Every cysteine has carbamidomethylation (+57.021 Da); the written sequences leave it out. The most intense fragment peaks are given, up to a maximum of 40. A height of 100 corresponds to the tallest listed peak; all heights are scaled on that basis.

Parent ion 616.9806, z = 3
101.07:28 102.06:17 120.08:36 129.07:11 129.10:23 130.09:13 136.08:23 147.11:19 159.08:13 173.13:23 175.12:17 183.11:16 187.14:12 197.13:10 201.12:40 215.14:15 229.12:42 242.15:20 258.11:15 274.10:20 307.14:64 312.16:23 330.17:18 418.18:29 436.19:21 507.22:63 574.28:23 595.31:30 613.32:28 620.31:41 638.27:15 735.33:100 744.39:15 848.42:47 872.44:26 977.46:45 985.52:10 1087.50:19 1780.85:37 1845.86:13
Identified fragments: y1 (147.11) | y2 (307.14) | y3 (436.19) | y4 (507.22) | y5 (620.31) | y6 (735.33) | y7 (848.42) | y8 (977.46) | b2 (229.12) | b3 (330.17) | y1-H2O (129.10) | y1-NH3 (130.09) | y3-H2O (418.18) | y9-H2O (1087.50) | b3-H2O (312.16) | b6-H2O (613.32) | a2 (201.12) | int TL-CO (187.14) | int TL-H2O (197.13) | int TL (215.14) | int LQ (242.15) | int QE (258.11) | Imm-Q (101.07) | Imm-E (102.06)
First choice: LDTVTTLQELDLAECK 99%
PTMs: only the fixed ones | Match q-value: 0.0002

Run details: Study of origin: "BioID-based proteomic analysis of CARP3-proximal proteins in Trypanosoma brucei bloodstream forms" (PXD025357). Biological source: Trypanosoma brucei. Recorded for this sample: material: cells; time: bloodstream form. The protease used was trypsin. Analysis was carried out on Q Exactive. Fragments with a clear isotope pattern were recalculated as singly charged ions.